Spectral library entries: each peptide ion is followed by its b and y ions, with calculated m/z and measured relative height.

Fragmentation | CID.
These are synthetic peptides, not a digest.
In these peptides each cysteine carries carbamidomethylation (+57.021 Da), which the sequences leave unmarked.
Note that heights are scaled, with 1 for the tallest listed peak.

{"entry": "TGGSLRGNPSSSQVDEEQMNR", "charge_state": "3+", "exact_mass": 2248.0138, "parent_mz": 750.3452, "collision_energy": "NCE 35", "MZ": [216.098, 289.162, 303.130, 315.172, 339.155, 372.193, 403.677, 416.214, 420.202, 420.720, 461.190, 464.236, 507.752, 510.724, 548.261, 551.268, 572.315, 574.754, 615.297, 618.270, 629.337, 661.786, 664.831, 677.304, 705.302, 722.345, 743.379, 786.866, 806.346, 839.360, 840.432, 851.387, 915.417, 917.411, 921.373, 927.464, 973.953, 1014.496, 1017.469, 1020.441, 1037.958, 1045.980, 1074.490, 1101.528, 1148.500, 1229.587, 1235.532, 1322.564, 1328.655, 1409.596, 1443.682], "abundance": [0.01, 0.08, 0.01, 0.01, 0.01, 0.01, 0.03, 0.02, 0.18, 0.06, 0.01, 0.06, 0.07, 0.08, 0.20, 0.06, 0.04, 0.03, 0.51, 0.04, 0.03, 0.07, 1.00, 0.27, 0.05, 0.32, 0.23, 0.19, 0.12, 0.02, 0.03, 0.25, 0.26, 0.03, 0.73, 0.09, 0.05, 0.13, 0.02, 0.39, 0.09, 0.02, 0.01, 0.04, 0.04, 0.04, 0.04, 0.03, 0.01, 0.01, 0.01], "ann": ["b(3)", "y(2)", "b(4)", "b(7)(2+)", "y(5)(2+)", "b(8)(2+)", "y(6)(2+)", "b(5)", "y(3)", "b(9)(2+)", "y(7)(2+)", "b(10)(2+)", "b(11)(2+)", "y(8)(2+)", "y(4)", "b(12)(2+)", "b(6)", "y(9)(2+)", "b(13)(2+)", "y(10)(2+)", "b(7)", "y(11)(2+)", "b(14)(2+)", "y(5)", "y(12)(2+)", "b(15)(2+)", "b(8)", "b(16)(2+)", "y(6)", "y(15)(2+)", "b(9)", "b(17)(2+)", "b(18)(2+)", "y(16)(2+)", "y(7)", "b(10)", "y(17)(2+)", "b(11)", "y(18)(2+)", "y(8)", "b(20)(2+)", "y(19)(2+)", "y(20)(2+)", "b(12)", "y(9)", "b(13)", "y(10)", "y(11)", "b(14)", "y(12)", "b(15)"]}

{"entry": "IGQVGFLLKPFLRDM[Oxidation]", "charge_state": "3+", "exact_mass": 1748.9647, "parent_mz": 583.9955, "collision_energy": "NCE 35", "MZ": [171.113, 219.094, 275.636, 281.080, 299.171, 397.697, 398.240, 437.181, 455.261, 461.744, 478.800, 518.286, 527.326, 550.265, 574.828, 602.330, 648.363, 676.873, 697.334, 715.414, 726.408, 735.453, 790.437, 792.967, 794.387, 818.948, 828.498, 922.482, 956.593, 1053.646, 1148.650], "abundance": [0.01, 0.01, 0.01, 0.01, 0.15, 0.24, 0.25, 0.01, 0.03, 0.19, 0.08, 0.12, 0.27, 0.03, 0.16, 0.10, 0.14, 1.00, 0.03, 0.04, 0.59, 0.01, 0.35, 0.01, 0.40, 0.67, 0.15, 0.01, 0.09, 0.01, 0.01], "ann": ["b(2)", "y(3)(2+)", "y(4)(2+)", "y(2)", "b(3)", "y(6)(2+)", "b(4)", "y(3)", "b(5)", "y(7)(2+)", "b(9)(2+)", "y(8)(2+)", "b(10)(2+)", "y(4)", "y(9)(2+)", "b(6)", "y(10)(2+)", "y(11)(2+)", "y(5)", "b(7)", "y(12)(2+)", "b(13)(2+)", "y(13)(2+)", "b(14)(2+)", "y(6)", "y(14)(2+)", "b(8)", "y(7)", "b(9)", "b(10)", "y(9)"]}

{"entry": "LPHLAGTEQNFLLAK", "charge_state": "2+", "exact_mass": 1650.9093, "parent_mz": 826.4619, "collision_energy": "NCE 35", "MZ": [331.234, 348.203, 410.222, 417.248, 444.318, 461.287, 474.251, 531.272, 532.293, 532.324, 589.346, 591.386, 596.322, 604.807, 652.864, 661.349, 690.393, 705.429, 717.891, 721.394, 753.409, 769.920, 819.436, 833.488, 947.495, 962.531, 1061.537, 1063.578, 1120.600, 1191.637, 1208.606, 1304.721, 1321.690, 1434.774, 1441.780, 1505.811, 1538.833], "abundance": [0.01, 0.02, 0.01, 0.01, 0.01, 0.02, 0.01, 0.01, 0.04, 0.04, 0.01, 0.02, 0.01, 0.01, 0.02, 0.02, 0.01, 0.01, 0.01, 1.00, 0.01, 0.05, 0.01, 0.01, 0.01, 0.03, 0.01, 0.02, 0.14, 0.21, 0.01, 0.06, 0.02, 0.02, 0.02, 0.01, 0.01], "ann": ["y(3)", "b(3)", "b(8)(2+)", "y(7)(2+)", "y(4)", "b(4)", "b(9)(2+)", "b(10)(2+)", "y(9)(2+)", "b(5)", "b(6)", "y(5)", "y(11)(2+)", "b(11)(2+)", "y(12)(2+)", "b(12)(2+)", "b(7)", "y(6)", "b(13)(2+)", "y(13)(2+)", "b(14)(2+)", "y(14)(2+)", "b(8)", "y(7)", "b(9)", "y(8)", "b(10)", "y(9)", "y(10)", "y(11)", "b(11)", "y(12)", "b(12)", "b(13)", "y(13)", "b(14)", "y(14)"]}

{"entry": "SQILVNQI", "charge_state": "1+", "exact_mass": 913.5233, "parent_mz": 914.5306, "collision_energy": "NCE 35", "MZ": [260.160, 329.182, 374.203, 442.266, 473.272, 541.334, 586.356, 655.377, 699.440, 783.436, 827.499], "abundance": [0.03, 0.15, 0.11, 0.22, 0.13, 0.85, 0.25, 0.33, 0.29, 1.00, 0.01], "ann": ["y(2)", "b(3)", "y(3)", "b(4)", "y(4)", "b(5)", "y(5)", "b(6)", "y(6)", "b(7)", "y(7)"]}

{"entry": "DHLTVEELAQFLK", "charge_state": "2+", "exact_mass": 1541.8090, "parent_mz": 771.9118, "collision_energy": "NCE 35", "MZ": [253.093, 260.197, 348.172, 360.226, 366.177, 407.265, 412.693, 467.225, 469.235, 489.269, 504.753, 535.324, 538.803, 566.293, 568.783, 589.327, 606.361, 642.317, 645.869, 695.336, 698.859, 714.398, 719.445, 824.378, 848.488, 937.463, 977.530, 1008.500, 1076.599, 1136.558, 1177.646, 1283.627, 1290.730, 1396.711, 1427.789], "abundance": [0.25, 0.03, 0.09, 0.01, 0.32, 0.11, 0.01, 0.12, 0.01, 0.01, 0.02, 0.14, 0.08, 0.09, 0.01, 0.01, 0.23, 0.06, 0.01, 0.15, 0.02, 0.25, 0.19, 0.12, 0.24, 0.21, 0.76, 0.22, 0.48, 0.16, 1.00, 0.11, 0.57, 0.13, 0.01], "ann": ["b(2)", "y(2)", "b(6)(2+)", "y(6)(2+)", "b(3)", "y(3)", "b(7)(2+)", "b(4)", "b(8)(2+)", "y(8)(2+)", "b(9)(2+)", "y(4)", "y(9)(2+)", "b(5)", "b(10)(2+)", "y(10)(2+)", "y(5)", "b(11)(2+)", "y(11)(2+)", "b(6)", "b(12)(2+)", "y(12)(2+)", "y(6)", "b(7)", "y(7)", "b(8)", "y(8)", "b(9)", "y(9)", "b(10)", "y(10)", "b(11)", "y(11)", "b(12)", "y(12)"]}

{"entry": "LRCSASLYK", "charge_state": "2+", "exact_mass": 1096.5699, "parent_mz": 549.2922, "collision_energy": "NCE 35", "MZ": [259.131, 270.192, 291.168, 310.176, 338.166, 394.708, 414.700, 423.260, 430.223, 476.239, 492.750, 510.292, 517.255, 581.329, 588.292, 668.361, 675.324, 788.408, 828.392, 951.472, 984.493], "abundance": [0.01, 0.03, 0.01, 0.31, 0.01, 0.05, 0.01, 0.05, 0.01, 0.04, 0.02, 0.06, 0.04, 0.02, 0.07, 0.03, 0.17, 1.00, 0.12, 0.80, 0.01], "ann": ["b(4)(2+)", "b(2)", "y(5)(2+)", "y(2)", "b(6)(2+)", "b(7)(2+)", "y(7)(2+)", "y(3)", "b(3)", "b(8)(2+)", "y(8)(2+)", "y(4)", "b(4)", "y(5)", "b(5)", "y(6)", "b(6)", "b(7)", "y(7)", "b(8)", "y(8)"]}

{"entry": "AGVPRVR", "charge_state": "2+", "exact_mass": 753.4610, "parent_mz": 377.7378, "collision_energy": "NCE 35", "MZ": [129.066, 175.119, 228.134, 241.148, 264.174, 274.187, 313.708, 325.187, 342.219, 430.288, 481.288, 527.341, 580.357, 626.410, 683.431], "abundance": [0.12, 0.62, 0.27, 0.03, 1.00, 0.12, 0.28, 0.03, 0.32, 0.06, 0.18, 0.99, 0.25, 0.09, 0.03], "ann": ["b(2)", "y(1)", "b(3)", "b(5)(2+)", "y(4)(2+)", "y(2)", "y(5)(2+)", "b(4)", "y(6)(2+)", "y(3)", "b(5)", "y(4)", "b(6)", "y(5)", "y(6)"]}

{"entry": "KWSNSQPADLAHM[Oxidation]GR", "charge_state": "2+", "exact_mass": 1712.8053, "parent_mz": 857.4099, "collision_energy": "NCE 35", "MZ": [315.182, 379.176, 402.214, 408.195, 450.222, 516.235, 516.257, 564.278, 587.272, 599.785, 599.796, 603.289, 656.807, 668.326, 700.323, 700.356, 731.347, 741.843, 770.354, 793.362, 815.383, 828.400, 886.420, 899.437, 983.473, 1014.464, 1111.531, 1127.548, 1198.563, 1198.585, 1312.606, 1335.644, 1399.638, 1482.679, 1539.701], "abundance": [0.06, 0.03, 0.01, 0.03, 0.01, 0.10, 0.10, 0.02, 0.11, 0.04, 0.04, 0.07, 0.04, 0.06, 0.74, 0.74, 0.28, 0.07, 0.05, 0.59, 0.09, 0.08, 0.03, 0.05, 1.00, 0.57, 0.08, 0.09, 0.16, 0.16, 0.12, 0.10, 0.13, 0.03, 0.02], "ann": ["b(2)", "y(3)", "b(3)", "y(7)(2+)", "b(8)(2+)", "y(4)", "b(4)", "b(10)(2+)", "y(5)", "y(11)(2+)", "b(11)(2+)", "b(5)", "y(12)(2+)", "b(12)(2+)", "y(13)(2+)", "y(6)", "b(6)", "b(13)(2+)", "b(14)(2+)", "y(14)(2+)", "y(7)", "b(7)", "y(8)", "b(8)", "y(9)", "b(9)", "y(10)", "b(10)", "y(11)", "b(11)", "y(12)", "b(12)", "y(13)", "b(13)", "b(14)"]}

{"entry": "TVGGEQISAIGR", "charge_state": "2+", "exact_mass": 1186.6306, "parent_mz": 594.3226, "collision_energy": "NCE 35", "MZ": [175.119, 201.123, 232.140, 258.145, 315.166, 345.224, 416.262, 437.243, 444.209, 494.265, 503.294, 543.799, 572.267, 616.378, 685.352, 744.436, 772.384, 843.421, 873.479, 930.500, 956.505, 987.522, 1013.526, 1086.590], "abundance": [0.04, 0.15, 0.25, 0.04, 0.02, 0.38, 0.35, 0.02, 0.06, 0.28, 0.67, 0.07, 0.33, 0.27, 0.16, 0.24, 0.10, 0.12, 0.06, 0.09, 0.15, 1.00, 0.04, 0.01], "ann": ["y(1)", "b(2)", "y(2)", "b(3)", "b(4)", "y(3)", "y(4)", "y(8)(2+)", "b(5)", "y(10)(2+)", "y(5)", "y(11)(2+)", "b(6)", "y(6)", "b(7)", "y(7)", "b(8)", "b(9)", "y(8)", "y(9)", "b(10)", "y(10)", "b(11)", "y(11)"]}

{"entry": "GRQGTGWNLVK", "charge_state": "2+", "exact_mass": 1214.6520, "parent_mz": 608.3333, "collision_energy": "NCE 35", "MZ": [214.130, 246.181, 279.143, 330.197, 342.188, 359.265, 372.183, 399.210, 409.232, 429.204, 473.308, 485.746, 500.258, 535.281, 557.279, 659.388, 716.409, 743.358, 817.457, 857.401, 874.478, 970.485, 1002.537, 1069.554], "abundance": [0.05, 0.16, 0.01, 0.01, 0.05, 0.09, 0.01, 0.03, 0.01, 0.09, 0.09, 0.55, 0.06, 0.13, 0.04, 0.03, 0.06, 0.18, 0.03, 0.34, 0.23, 0.78, 0.09, 1.00], "ann": ["b(2)", "y(2)", "b(6)(2+)", "y(5)(2+)", "b(3)", "y(3)", "b(7)(2+)", "b(4)", "y(7)(2+)", "b(8)(2+)", "y(4)", "b(9)(2+)", "b(5)", "b(10)(2+)", "b(6)", "y(5)", "y(6)", "b(7)", "y(7)", "b(8)", "y(8)", "b(9)", "y(9)", "b(10)"]}

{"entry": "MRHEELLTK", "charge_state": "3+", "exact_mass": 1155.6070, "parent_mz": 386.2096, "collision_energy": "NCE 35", "MZ": [124.584, 144.578, 147.113, 213.108, 237.668, 248.160, 277.629, 288.149, 302.189, 342.150, 361.245, 398.692, 425.208, 435.240, 455.234, 474.329, 505.758, 513.291, 554.250, 603.371, 683.293, 732.414, 796.377, 869.473, 909.461], "abundance": [0.01, 0.01, 0.26, 0.26, 0.04, 0.44, 0.44, 0.20, 0.01, 1.00, 0.55, 0.72, 0.61, 0.23, 0.82, 0.54, 0.53, 0.31, 0.10, 0.29, 0.26, 0.13, 0.25, 0.01, 0.07], "ann": ["y(2)(2+)", "b(2)(2+)", "y(1)", "b(3)(2+)", "y(4)(2+)", "y(2)", "b(4)(2+)", "b(2)", "y(5)(2+)", "b(5)(2+)", "y(3)", "b(6)(2+)", "b(3)", "y(7)(2+)", "b(7)(2+)", "y(4)", "b(8)(2+)", "y(8)(2+)", "b(4)", "y(5)", "b(5)", "y(6)", "b(6)", "y(7)", "b(7)"]}

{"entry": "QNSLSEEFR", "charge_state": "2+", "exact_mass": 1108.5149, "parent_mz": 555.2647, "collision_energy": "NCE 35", "MZ": [175.119, 243.109, 322.187, 330.141, 334.156, 390.698, 434.214, 443.225, 451.230, 491.235, 530.257, 580.273, 659.299, 667.305, 780.389, 788.342, 867.421, 935.411, 981.464], "abundance": [0.06, 0.06, 0.27, 0.04, 0.01, 0.04, 0.04, 0.04, 0.31, 0.10, 0.07, 0.31, 0.03, 1.00, 0.16, 0.02, 0.21, 0.02, 0.03], "ann": ["y(1)", "b(2)", "y(2)", "b(3)", "y(5)(2+)", "y(6)(2+)", "y(7)(2+)", "b(4)", "y(3)", "y(8)(2+)", "b(5)", "y(4)", "b(6)", "y(5)", "y(6)", "b(7)", "y(7)", "b(8)", "y(8)"]}